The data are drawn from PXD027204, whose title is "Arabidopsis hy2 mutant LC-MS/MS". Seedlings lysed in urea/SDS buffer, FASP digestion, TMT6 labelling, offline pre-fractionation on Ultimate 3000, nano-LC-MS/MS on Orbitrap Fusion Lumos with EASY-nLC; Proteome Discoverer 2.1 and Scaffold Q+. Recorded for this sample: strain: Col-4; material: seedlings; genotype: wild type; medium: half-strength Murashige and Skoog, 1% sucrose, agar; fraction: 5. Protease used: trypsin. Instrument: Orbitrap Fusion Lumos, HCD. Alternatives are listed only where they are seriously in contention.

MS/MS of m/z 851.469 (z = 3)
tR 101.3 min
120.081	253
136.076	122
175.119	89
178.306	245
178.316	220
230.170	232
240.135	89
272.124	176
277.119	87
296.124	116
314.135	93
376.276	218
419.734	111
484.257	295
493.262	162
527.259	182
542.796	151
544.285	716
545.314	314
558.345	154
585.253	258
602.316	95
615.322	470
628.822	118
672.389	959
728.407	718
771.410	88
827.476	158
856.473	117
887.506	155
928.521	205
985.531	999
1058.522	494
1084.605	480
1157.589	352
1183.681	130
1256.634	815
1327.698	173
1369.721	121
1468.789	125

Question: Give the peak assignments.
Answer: 175.12 = y1 +R, 544.29 = y5, 615.32 = y6 +A, 728.41 = y7 +L, 827.48 = y8 +V, 928.52 = y9 +T, 1183.68 = y12 +VVG, 558.35 = b3 +(tmt)-TNL, 672.39 = b4 +N, 856.47 = b6 +PS, 1256.63 = b10, 1369.72 = b11 +I, 1468.79 = b12 +V, 527.26 = y5-NH3, 272.12 = int. VGD, 296.12 = int. PSE-H2O, 314.14 = int. PSE, 585.25 = int. PSEVGD, 230.17 = intact tag

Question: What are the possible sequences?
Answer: (tmt)-TNLNPSEVGDIVVGTVLAPGSQR [firm]